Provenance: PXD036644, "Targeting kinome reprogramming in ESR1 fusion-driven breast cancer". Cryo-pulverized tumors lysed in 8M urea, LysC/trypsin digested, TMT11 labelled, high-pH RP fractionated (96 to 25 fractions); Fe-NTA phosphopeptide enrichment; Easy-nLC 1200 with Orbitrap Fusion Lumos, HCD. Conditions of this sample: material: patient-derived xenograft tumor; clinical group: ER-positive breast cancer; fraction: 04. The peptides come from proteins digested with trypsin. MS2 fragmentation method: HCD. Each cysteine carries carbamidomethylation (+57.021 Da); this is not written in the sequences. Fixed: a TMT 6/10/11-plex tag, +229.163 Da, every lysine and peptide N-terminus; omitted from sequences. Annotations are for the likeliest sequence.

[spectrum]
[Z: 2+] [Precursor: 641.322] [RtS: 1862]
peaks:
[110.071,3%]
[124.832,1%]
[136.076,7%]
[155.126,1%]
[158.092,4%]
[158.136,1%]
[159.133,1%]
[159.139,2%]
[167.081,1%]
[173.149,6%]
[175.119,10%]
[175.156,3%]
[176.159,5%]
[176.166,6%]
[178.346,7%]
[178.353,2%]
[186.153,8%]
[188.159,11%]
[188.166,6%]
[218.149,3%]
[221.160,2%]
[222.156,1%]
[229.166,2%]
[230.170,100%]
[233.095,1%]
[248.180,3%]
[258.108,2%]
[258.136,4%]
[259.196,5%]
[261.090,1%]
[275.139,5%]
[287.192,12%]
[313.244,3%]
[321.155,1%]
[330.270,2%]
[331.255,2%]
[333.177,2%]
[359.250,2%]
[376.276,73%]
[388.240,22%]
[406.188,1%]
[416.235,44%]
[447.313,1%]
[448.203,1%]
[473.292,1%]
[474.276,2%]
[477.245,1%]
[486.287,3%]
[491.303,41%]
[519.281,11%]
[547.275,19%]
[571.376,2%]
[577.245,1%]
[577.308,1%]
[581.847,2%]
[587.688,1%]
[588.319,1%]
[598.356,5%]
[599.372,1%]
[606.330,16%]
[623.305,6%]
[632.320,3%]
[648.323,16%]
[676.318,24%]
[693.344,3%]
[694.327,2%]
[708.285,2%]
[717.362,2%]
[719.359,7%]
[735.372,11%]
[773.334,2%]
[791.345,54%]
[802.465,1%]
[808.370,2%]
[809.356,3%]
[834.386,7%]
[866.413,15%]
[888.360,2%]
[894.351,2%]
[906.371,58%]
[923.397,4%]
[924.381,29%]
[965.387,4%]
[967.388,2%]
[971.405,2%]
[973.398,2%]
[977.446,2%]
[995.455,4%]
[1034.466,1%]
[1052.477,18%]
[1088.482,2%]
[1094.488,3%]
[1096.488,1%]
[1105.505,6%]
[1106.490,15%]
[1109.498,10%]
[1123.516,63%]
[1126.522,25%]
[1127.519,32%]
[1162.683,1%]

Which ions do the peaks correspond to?
376.276: y1 +K | 491.303: y2 +D | 606.330: y3 +D | 735.372: y4 +E | 866.413: y5 +M | 995.455: y6 +E | 287.192: b1 +G | 416.235: b2 +E | 547.275: b3 +M | 676.318: b4 +E | 791.345: b5 +D | 906.371: b6 +D | 359.250: y1-NH3 | 473.292: y2-H2O | 474.276: y2-NH3 | 588.319: y3-H2O | 717.362: y4-H2O | 977.446: y6-H2O | 773.334: b5-H2O | 888.360: b6-H2O | 259.196: a1 | 388.240: a2 | 519.281: a3 | 648.323: a4 | 632.320: p-H2O 2+ | 233.095: internal-EM-CO | 261.090: internal-EM | 230.170: cleaved tag

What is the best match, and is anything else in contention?
GEMEDDK
How sure: 99%

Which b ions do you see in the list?
b1, b2, b3, b4, b5 and b6.

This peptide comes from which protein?
Golgin subfamily A member 4 (GOLGA4, Q13439, Homo sapiens), residues 1500 to 1506.

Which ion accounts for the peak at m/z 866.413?
m/z 866.413 represents y5, namely the last 5 residues (MEDDK), charge 1+.

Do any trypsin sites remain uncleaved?
Count: 0.